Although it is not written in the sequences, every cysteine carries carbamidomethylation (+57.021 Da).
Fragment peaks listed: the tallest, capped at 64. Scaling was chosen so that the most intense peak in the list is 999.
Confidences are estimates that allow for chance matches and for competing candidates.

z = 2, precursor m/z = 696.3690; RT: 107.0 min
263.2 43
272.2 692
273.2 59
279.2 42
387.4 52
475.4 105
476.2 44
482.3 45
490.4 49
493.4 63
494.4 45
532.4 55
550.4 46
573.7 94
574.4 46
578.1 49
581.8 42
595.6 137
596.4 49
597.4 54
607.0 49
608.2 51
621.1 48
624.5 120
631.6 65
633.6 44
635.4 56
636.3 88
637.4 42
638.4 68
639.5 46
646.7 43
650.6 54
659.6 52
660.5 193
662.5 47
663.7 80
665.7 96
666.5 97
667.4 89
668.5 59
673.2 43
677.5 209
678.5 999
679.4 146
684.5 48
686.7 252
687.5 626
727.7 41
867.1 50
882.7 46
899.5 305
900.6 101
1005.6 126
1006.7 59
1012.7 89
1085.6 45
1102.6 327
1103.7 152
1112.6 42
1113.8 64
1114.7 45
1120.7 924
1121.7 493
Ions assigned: 272.2 (y2) | 387.4 (y3) | 899.5 (y8) | 1012.7 (y9) | 1113.8 (y10) | 279.2 (b2) | 493.4 (b4) | 550.4 (b5) | 1005.6 (b9) | 1120.7 (b10) | 482.3 (y4-18) | 475.4 (b4-18) | 532.4 (b5-18) | 1102.6 (b10-18) | 687.5 (parent-18^2) | 900.6 (y8 isotope) | 1006.7 (b9 isotope) | 1103.7 (b10-18 isotope) | 1114.7 (y10 isotope) | 1121.7 (b10 isotope)
Proposed peptide: (fo)-LHTLGDNLLDPR
Est. probability: 0.80
Alternative assignments: -
Precursor neutral mass: 1390.723 Da

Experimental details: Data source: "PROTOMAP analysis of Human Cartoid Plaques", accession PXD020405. Species sampled: Homo sapiens. Experimental condition: material: carotid atherosclerotic plaque tissue; clinical group: carotid atherosclerosis; method: SDS-PAGE in-gel tryptic digest, label-free LC-MS/MS; fraction: gel band 2. Enzyme: trypsin. The fragments were produced by CID. Fragment m/z values are accurate only to about 0.5.